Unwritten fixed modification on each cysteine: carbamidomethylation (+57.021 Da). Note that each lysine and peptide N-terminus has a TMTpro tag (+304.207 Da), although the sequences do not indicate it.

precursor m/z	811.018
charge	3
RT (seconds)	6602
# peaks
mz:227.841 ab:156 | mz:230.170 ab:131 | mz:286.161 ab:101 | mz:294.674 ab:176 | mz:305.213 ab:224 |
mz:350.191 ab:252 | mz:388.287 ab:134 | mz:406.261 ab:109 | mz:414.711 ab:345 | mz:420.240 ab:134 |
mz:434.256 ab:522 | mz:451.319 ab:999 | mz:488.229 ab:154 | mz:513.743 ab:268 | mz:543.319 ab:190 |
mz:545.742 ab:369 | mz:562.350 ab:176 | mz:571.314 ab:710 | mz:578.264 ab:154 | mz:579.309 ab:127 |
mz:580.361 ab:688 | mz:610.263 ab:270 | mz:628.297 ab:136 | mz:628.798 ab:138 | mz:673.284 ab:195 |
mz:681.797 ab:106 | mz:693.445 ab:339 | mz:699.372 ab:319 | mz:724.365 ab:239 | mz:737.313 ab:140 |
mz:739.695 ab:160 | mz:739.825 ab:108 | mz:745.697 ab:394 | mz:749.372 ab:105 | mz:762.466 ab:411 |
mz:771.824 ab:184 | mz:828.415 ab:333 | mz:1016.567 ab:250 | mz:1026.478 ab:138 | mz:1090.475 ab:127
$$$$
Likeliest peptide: EHQEM[+15.9949]DEGS[+79.9663]QS[+79.9663]LEK
Reliability: 0.99
Modifications: oxidation on M5, phosphorylation on S9 and phosphorylation on S11; Calculated monoisotopic mass: 2430.0308 Da; Matched intensity: 70%; Source protein: Protein ELYS (AHCTF1, Q8WYP5); Residues: 1287-1300; Species: Homo sapiens; Neutral mass: 2430.032 Da; Order not fixed by the main ion series: G8-S11
Peaks accounted for:
286.161,b2++
305.213,cleaved tag
350.191,b3++
406.261,a1
414.711,b4++
434.256,b1
451.319,y1
488.229,b5++
543.319,a2
545.742,b6++
562.350,y2-H2O
571.314,b2
580.361,y2
610.263,b7++
673.284,b9-H3PO4++
693.445,y3
699.372,b3
737.313,b10-H3PO4++
762.466,y4-H3PO4
828.415,b4
1026.478,b6-CH4SO
1090.475,b6

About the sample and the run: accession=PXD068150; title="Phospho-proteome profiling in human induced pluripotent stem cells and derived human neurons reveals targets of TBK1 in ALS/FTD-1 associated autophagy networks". The sample is from Homo sapiens. Recorded for this sample: method: TMTpro 18-plex, Orbitrap HCD MS2. Proteins were proteolysed with trypsin. For these spectra the fragmentation method was HCD.